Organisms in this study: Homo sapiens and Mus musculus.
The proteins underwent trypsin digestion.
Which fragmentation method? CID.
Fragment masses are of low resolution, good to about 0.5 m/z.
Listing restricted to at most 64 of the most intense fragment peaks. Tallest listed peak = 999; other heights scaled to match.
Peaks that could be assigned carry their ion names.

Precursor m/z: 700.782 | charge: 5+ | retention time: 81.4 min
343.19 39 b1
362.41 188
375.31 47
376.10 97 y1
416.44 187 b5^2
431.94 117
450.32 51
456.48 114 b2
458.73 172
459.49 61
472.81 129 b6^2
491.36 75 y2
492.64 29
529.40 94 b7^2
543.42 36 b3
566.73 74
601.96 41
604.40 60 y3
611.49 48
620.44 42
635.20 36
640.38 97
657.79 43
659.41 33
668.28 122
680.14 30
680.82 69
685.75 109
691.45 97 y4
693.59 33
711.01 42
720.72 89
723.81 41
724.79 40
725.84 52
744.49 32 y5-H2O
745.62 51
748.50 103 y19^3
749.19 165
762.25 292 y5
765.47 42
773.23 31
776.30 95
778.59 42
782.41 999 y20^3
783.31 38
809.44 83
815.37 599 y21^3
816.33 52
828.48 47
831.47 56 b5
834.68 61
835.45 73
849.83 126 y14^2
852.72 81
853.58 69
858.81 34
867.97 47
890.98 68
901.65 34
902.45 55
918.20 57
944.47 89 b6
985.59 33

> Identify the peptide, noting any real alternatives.
[TMT6plex]-LLSHC[Trioxidation]LLVTLASHHPADFTPAVHASLDK[TMT6plex] (fairly high, 85%); alternatively another sequence or form (very low, 15%)

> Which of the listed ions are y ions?
y1, y2, y3, y4, y5, y14, y19, y20 and y21.

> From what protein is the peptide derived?
Hemoglobin subunit alpha (Hba, P01942, Mus musculus), residues 101 to 128; the same sequence is also encoded elsewhere (other genes: 5).